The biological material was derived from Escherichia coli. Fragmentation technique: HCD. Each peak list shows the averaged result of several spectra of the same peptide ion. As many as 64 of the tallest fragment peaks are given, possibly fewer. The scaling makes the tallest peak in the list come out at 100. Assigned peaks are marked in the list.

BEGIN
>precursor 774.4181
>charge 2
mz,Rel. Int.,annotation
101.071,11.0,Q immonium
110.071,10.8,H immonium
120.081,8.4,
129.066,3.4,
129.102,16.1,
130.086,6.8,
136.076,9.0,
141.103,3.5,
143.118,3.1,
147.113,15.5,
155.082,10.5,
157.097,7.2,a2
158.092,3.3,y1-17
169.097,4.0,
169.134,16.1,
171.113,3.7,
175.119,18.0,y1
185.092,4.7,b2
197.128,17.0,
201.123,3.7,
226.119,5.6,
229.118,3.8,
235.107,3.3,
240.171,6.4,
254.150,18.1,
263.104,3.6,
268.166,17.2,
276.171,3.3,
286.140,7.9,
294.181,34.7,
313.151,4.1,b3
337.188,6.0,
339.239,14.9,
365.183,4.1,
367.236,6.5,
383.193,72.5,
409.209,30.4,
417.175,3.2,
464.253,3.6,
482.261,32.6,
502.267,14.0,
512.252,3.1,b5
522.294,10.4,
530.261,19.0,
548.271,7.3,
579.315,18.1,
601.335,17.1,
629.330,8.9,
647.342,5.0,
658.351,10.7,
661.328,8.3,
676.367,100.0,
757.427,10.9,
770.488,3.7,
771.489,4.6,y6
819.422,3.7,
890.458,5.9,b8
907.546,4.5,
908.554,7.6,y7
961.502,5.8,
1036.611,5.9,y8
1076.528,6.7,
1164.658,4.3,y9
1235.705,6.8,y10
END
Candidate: SPQAQQHLQ[Deamidated]QLLR
Posterior probability: 50%
Alternative assignments: SPQAQQHLQQ[Deamidated]LLR (40%)
The site of the modification is ambiguous.
Protein: Iron-sulfur cluster assembly protein SufD (sufD, P77689)
Position in protein: 26-38
Organism: Escherichia coli